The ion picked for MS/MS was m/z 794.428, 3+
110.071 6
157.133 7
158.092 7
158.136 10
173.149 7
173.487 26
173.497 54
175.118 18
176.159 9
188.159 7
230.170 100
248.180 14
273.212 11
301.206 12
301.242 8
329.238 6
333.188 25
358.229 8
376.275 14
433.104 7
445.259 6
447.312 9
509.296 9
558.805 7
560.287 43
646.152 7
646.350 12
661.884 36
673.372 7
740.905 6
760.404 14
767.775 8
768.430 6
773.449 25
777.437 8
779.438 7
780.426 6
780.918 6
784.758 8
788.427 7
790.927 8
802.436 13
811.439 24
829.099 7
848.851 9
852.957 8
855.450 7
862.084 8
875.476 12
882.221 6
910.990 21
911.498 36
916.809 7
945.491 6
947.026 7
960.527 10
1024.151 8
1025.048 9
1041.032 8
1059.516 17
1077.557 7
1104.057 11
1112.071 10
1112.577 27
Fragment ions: 175.118: y1 +R | 333.188: y3 +GT | 802.436: y8 | 661.884: y10²⁺ +K(tmt)Y | 811.439: y13²⁺ +PSD | 911.498: y15²⁺ +IS | 1041.032: y18²⁺ +GSD | 301.206: b1 +(tmt)-A | 358.229: b2 +G | 445.259: b3 +S | 560.287: b4 +D | 673.372: b5 +I | 760.404: b6 +S | 1059.516: b9 +PSD | 875.476: b13²⁺ | 910.990: b14²⁺ +A | 960.527: b15²⁺ +V | 1025.048: b16²⁺ +E | 158.092: y1-NH3 | 273.212: a1 | 788.427: prec-H2O³⁺ | 230.170: cleaved tag
Possible identities:
* (tmt)-AGSDISPSDK(tmt)YGLAVEGTR - 99%
PTMs: a TMT 6/10/11-plex tag on the N-terminus and a TMT 6/10/11-plex tag on K10
Monoisotopic mass: 2380.2640 Da
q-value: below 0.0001
Measured neutral mass: 2380.262 Da
Residues whose order the peaks leave open: P7-D9, K10-Y11, G12-L13, G17-T18

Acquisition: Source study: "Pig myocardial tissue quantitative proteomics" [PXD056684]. The biological source of the sample is Sus scrofa domesticus. Sample conditions: strain: Large White; material: myocardial tissue. Enzyme used for proteolysis: trypsin. Fragment spectra were generated by HCD and measured on Orbitrap Fusion.